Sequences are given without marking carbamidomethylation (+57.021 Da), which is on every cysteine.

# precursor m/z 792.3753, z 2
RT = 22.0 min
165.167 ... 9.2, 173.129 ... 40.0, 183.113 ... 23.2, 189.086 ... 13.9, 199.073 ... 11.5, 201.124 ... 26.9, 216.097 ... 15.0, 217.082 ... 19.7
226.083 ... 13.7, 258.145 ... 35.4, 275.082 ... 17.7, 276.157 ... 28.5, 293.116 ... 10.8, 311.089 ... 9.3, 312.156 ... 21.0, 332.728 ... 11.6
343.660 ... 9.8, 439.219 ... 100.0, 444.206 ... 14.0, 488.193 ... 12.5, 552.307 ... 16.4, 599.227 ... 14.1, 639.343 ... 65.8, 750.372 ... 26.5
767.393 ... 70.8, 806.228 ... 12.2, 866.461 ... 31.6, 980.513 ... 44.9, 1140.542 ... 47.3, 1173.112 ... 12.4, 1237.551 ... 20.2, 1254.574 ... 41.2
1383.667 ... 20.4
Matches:
1) LSENCNVQSIYEK	99%
PTMs: only the fixed ones | Calculated monoisotopic mass: 1582.7297 Da | Mass error: +4.0 ppm | Explained intensity: 87% | Bond coverage: 10 of 12 | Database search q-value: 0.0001 | Residues the ladder does not order: L1-S2, E12-K13
Peak identities:
y3 439.219
y6 767.393
y5 639.343
y9 1140.542
y8 980.513
y10 1254.574
a2 173.129
y2-H2O 258.145
y7 866.461
y2 276.157
b2 201.124
y6-NH3 750.372
b2-H2O 183.113
b3-H2O 312.156
y10-NH3 1237.551
int SE 217.082
int NC 275.082
y4 552.307
int QS 216.097
b4 444.206
int SE-CO 189.086
int NCNV 488.193
int SE-H2O 199.073
int YE 293.116

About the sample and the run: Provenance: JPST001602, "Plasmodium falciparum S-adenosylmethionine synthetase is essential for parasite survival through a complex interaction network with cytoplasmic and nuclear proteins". The sample: organism: Plasmodium falciparum; strain: NF54; extract: streptavidin pull-down of biotinylated proteins; method: nanoLC-MS/MS Orbitrap Exploris 480 DDA positive mode. Enzyme: trypsin. Fragmentation used: HCD.